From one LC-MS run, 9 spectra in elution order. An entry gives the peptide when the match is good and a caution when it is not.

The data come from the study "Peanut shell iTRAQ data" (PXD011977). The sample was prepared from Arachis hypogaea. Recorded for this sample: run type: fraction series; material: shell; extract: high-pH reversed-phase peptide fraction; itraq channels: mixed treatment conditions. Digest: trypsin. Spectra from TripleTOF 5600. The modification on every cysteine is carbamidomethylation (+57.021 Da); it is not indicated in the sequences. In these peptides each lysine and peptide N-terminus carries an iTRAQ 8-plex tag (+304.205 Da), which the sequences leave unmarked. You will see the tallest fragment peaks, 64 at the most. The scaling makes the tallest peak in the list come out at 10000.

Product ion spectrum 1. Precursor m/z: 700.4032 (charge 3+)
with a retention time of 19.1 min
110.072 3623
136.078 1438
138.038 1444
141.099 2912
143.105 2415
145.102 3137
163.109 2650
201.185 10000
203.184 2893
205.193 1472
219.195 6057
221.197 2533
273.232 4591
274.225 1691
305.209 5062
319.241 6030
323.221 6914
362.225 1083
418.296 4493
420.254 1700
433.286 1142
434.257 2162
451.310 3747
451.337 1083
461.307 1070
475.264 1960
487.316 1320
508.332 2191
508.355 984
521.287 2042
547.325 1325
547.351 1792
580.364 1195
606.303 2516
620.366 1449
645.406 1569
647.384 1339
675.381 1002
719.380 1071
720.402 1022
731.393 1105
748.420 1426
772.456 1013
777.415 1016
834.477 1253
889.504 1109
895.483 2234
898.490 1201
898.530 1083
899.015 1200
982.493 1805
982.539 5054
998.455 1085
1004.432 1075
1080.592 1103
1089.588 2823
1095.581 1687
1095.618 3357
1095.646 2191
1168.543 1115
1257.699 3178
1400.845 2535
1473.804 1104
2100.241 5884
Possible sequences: no peptide assigned
Precursor neutral mass: 2098.188 Da

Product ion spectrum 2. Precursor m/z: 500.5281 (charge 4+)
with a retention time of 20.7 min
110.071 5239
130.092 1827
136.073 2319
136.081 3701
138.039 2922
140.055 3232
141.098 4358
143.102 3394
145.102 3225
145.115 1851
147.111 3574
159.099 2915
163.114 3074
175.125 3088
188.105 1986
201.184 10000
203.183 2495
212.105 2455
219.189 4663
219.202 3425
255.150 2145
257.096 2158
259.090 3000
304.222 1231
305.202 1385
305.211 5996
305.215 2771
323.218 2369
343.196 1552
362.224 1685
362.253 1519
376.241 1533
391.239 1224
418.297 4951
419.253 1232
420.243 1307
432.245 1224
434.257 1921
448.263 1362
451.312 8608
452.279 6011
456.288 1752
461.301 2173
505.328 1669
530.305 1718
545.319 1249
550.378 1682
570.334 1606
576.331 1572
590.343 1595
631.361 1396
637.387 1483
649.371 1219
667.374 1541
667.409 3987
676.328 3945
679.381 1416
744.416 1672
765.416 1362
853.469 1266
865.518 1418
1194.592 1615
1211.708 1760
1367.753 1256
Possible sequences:
1. ISGSNGRLQPSM[+15.9949]K	0.75
Precursor neutral mass: 1998.083 Da
Peak identities: 305.211 (intact tag), 418.297 (b1), 505.328 (b2), 590.343 (y7++), 343.196 (y3++), 667.374 (y3-H2O), 765.416 (y4-NH3), 545.319 (b8++)

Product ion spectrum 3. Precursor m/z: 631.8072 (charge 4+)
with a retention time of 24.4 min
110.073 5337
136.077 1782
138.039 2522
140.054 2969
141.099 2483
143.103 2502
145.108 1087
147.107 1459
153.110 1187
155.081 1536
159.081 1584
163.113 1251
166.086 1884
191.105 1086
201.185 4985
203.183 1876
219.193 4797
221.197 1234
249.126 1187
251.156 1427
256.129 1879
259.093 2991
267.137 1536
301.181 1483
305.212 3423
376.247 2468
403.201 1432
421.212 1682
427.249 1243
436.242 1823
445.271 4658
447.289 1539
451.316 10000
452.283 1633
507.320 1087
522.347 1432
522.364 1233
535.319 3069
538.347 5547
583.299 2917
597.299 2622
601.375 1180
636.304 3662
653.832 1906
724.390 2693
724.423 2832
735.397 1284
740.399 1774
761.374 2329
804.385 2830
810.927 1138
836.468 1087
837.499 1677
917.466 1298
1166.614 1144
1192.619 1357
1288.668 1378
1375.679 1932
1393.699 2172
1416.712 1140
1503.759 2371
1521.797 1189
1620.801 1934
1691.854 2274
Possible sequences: unassigned
Precursor neutral mass: 2523.200 Da

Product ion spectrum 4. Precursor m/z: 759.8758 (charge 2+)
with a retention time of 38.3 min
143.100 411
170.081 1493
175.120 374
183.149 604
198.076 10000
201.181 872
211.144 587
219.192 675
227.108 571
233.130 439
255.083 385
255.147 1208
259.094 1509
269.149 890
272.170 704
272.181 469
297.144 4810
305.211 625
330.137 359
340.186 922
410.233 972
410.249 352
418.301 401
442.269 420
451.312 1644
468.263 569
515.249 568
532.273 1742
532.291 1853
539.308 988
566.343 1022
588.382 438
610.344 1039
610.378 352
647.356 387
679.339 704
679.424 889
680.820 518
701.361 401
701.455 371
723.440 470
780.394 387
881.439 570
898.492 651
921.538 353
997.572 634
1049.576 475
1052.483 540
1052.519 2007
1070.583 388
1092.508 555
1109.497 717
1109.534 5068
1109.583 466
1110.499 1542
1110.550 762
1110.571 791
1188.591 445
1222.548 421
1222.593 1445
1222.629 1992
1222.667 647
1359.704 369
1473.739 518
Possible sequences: unidentified
Precursor neutral mass: 1517.737 Da

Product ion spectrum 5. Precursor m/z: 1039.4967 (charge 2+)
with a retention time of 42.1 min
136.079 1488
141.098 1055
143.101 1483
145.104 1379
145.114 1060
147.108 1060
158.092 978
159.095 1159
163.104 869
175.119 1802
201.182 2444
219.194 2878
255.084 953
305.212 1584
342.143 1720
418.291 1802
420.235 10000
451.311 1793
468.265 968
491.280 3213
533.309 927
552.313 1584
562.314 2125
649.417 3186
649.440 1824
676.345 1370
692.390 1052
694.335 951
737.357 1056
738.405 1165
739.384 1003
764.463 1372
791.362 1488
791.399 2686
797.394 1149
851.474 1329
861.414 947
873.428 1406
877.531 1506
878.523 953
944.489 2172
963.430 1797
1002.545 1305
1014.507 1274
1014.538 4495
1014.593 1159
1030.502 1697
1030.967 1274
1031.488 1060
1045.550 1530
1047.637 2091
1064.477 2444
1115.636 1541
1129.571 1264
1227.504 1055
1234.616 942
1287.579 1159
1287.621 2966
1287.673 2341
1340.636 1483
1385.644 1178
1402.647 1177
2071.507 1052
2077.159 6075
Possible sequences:
1. DAANDASDYLWYITR	0.99
Bond coverage: 11 of 14
Precursor neutral mass: 2076.979 Da
Peak identities: 420.235 (b1), 1014.538 (y7), 491.280 (b2), 1287.621 (y10), 791.399 (b5), 1064.477 (b8), 562.314 (b3), 175.119 (y1), 1030.502 (parent-H2O++), 305.212 (intact tag), 552.313 (y4), 1340.636 (b10), 676.345 (b4), 851.474 (y6), 1129.571 (y8), 1385.644 (y11-NH3), 1402.647 (y11), 738.405 (y5), 158.092 (y1-NH3)

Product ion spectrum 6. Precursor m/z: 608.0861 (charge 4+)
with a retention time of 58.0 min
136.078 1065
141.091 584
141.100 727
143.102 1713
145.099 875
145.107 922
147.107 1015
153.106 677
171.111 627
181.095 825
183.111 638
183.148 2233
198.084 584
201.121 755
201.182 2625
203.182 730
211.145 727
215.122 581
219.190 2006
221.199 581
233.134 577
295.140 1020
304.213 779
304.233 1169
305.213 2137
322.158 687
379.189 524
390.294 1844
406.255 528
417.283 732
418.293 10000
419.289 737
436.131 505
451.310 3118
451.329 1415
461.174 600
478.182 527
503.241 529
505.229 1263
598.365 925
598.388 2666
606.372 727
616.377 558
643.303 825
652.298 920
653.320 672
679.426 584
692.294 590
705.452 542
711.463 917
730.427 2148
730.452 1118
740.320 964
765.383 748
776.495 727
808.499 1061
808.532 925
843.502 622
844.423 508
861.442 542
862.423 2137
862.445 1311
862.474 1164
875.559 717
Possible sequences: no confident match
Precursor neutral mass: 2428.315 Da

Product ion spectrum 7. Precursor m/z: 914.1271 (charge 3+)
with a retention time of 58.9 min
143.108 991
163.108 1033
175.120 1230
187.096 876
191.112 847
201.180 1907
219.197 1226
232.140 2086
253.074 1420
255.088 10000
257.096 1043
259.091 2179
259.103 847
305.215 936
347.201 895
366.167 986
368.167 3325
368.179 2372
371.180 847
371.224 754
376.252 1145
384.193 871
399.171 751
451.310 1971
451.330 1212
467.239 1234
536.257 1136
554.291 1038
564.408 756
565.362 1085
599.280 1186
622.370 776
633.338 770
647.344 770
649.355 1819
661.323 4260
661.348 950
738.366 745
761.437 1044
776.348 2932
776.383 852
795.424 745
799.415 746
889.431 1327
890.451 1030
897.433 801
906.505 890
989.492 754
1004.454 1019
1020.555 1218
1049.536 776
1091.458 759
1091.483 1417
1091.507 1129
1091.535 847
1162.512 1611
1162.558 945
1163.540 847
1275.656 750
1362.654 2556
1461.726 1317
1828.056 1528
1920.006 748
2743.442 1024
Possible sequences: no peptide assigned
Precursor neutral mass: 2739.359 Da

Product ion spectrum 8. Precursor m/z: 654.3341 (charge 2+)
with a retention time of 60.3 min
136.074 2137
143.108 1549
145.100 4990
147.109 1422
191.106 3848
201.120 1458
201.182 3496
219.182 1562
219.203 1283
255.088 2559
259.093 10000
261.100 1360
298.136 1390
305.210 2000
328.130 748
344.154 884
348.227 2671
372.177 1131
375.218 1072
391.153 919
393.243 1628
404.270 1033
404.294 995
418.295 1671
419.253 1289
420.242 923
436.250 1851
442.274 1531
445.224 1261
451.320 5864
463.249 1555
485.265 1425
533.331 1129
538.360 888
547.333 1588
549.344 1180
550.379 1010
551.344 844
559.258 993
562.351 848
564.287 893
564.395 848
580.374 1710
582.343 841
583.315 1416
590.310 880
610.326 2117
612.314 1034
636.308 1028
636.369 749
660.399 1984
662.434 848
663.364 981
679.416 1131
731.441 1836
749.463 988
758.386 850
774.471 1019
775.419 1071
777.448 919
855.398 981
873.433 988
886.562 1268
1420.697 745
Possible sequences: unassigned
Precursor neutral mass: 1306.654 Da

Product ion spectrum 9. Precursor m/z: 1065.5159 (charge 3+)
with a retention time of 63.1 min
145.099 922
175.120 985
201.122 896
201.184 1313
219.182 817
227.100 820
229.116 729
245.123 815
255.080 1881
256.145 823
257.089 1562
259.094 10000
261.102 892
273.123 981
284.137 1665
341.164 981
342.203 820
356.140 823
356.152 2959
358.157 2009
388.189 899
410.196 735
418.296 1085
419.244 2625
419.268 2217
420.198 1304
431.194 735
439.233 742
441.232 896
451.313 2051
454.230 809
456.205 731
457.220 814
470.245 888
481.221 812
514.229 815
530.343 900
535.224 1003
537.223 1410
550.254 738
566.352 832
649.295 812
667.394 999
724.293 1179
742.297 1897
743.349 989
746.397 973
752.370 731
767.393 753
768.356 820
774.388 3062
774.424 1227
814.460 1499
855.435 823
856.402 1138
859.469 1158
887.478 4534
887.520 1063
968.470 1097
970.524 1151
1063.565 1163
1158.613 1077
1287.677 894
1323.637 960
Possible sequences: unknown
Precursor neutral mass: 3193.526 Da